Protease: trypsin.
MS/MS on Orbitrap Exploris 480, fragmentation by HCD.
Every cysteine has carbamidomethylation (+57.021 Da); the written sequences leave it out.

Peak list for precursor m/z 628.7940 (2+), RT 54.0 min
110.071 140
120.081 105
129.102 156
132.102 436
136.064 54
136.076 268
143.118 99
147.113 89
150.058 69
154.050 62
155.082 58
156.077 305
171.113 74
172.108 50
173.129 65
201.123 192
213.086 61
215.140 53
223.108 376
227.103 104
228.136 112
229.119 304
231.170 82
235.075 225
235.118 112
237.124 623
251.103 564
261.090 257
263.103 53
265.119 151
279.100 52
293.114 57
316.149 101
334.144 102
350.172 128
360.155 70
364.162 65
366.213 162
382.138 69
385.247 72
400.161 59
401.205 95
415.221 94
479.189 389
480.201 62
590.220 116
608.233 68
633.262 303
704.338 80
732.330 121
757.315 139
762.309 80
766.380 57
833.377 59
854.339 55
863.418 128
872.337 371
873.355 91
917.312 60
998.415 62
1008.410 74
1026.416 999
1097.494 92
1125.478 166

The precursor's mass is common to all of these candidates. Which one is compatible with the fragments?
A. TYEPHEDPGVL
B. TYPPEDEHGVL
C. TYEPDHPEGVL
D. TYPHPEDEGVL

A = TYEPHEDPGVL. b and y ions matched: 10 for A, 5 for B, 7 for C and 5 for D.

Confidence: 99%
Peak assignments: 132.102 y(1), 231.170 y(2), 385.247 y(4), 766.380 y(7), 863.418 y(8), 265.119 b(2), 757.315 b(6), 872.337 b(7), 1026.416 b(9), 1125.478 b(10), 854.339 b(7)-H2O, 1008.410 b(9)-H2O, 237.124 a(2), 998.415 a(9), 1097.494 a(10), 364.162 int. EPH, 382.138 int. HED, 479.189 int. PHED, 633.262 int. PHEDPG, 110.071 immonium H, 136.076 immonium Y